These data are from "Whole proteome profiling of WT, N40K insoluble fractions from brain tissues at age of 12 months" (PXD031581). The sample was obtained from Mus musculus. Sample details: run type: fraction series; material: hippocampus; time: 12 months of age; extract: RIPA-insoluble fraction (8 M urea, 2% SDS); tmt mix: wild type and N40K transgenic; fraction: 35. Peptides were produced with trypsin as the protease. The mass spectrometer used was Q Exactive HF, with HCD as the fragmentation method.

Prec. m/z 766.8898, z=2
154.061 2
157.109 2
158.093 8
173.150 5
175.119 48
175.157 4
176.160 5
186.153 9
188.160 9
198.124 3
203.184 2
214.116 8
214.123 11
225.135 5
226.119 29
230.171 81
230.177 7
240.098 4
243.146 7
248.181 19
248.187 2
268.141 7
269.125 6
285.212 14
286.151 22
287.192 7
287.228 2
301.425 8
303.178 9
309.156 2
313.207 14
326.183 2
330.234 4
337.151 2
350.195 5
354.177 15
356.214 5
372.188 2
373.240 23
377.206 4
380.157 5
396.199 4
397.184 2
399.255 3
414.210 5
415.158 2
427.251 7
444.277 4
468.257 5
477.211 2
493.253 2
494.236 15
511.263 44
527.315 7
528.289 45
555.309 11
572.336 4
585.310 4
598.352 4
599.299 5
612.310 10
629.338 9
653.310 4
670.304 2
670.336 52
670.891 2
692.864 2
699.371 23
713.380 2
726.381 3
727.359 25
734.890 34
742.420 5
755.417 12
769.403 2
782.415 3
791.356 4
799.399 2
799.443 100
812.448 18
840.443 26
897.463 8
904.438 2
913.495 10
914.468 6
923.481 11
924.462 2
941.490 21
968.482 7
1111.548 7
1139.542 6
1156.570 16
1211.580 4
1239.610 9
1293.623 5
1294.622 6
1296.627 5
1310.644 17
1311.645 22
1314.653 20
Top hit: (tmt)-M(ox)NQDGLTPQQR
Certainty: very high
Modifications: a TMT 6/10/11-plex tag on the N-terminus and oxidation on M1 | Elemental formula: C59[13C]4H106N19[15N]O22S | Bond coverage: 8 of 10 | Residues the ladder does not order: N2-Q3, P8-Q9
Ion assignments: 157.109 is y1-H2O, 158.093 is y1-NH3, 175.119 is y1, 230.171 is tag ion, 286.151 is y2-NH3, 303.178 is y2, 354.177 is internal PQQ, 377.206 is b1, 414.210 is y3-NH3, 415.158 is internal NQDG, 427.251 is b2-CH4SO, 511.263 is y4-NH3, 528.289 is y4, 555.309 is b3-CH4SO, 612.310 is y5-NH3, 629.338 is y5, 670.336 is b4-CH4SO, 727.359 is b5-CH4SO, 734.890 is precursor-CH4SO++, 742.420 is y6, 782.415 is y7-NH3, 791.356 is b5, 799.443 is y7, 840.443 is b6-CH4SO, 904.438 is b6, 914.468 is y8, 941.490 is b7-CH4SO, 1139.542 is y10-NH3, 1156.570 is y10